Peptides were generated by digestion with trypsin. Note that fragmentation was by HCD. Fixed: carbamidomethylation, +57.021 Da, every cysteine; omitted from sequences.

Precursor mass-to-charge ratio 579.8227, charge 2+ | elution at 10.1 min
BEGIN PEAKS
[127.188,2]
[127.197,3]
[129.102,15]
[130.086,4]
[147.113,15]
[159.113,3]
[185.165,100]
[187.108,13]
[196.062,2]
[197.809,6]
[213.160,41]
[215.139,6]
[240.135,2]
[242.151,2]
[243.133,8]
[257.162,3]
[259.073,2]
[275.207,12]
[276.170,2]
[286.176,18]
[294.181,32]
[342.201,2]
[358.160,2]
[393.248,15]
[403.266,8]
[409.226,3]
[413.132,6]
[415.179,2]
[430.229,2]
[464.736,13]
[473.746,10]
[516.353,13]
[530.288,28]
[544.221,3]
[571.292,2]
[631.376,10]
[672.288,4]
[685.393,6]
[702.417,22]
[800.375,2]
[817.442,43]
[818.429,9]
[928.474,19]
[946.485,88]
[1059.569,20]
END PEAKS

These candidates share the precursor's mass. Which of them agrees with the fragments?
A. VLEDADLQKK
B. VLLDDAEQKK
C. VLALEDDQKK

Select A (VLEDADLQKK). Per candidate, the matched b and y ions number 14 for A, 8 for B and 8 for C.

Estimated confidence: 0.99
Fragment assignments:
129.10,y1-H2O
130.09,y1-NH3
147.11,y1
185.17,a2
213.16,b2
215.14,internal LE-CO
242.15,internal LQ
243.13,internal LE
257.16,internal QK
275.21,y2
342.20,b3
358.16,internal LED
403.27,y3
409.23,y7++
415.18,internal DADL
464.74,y8-H2O++
473.75,y8++
516.35,y4
530.29,y9++
631.38,y5
685.39,y6-NH3
702.42,y6
817.44,y7
928.47,y8-H2O
946.49,y8
1059.57,y9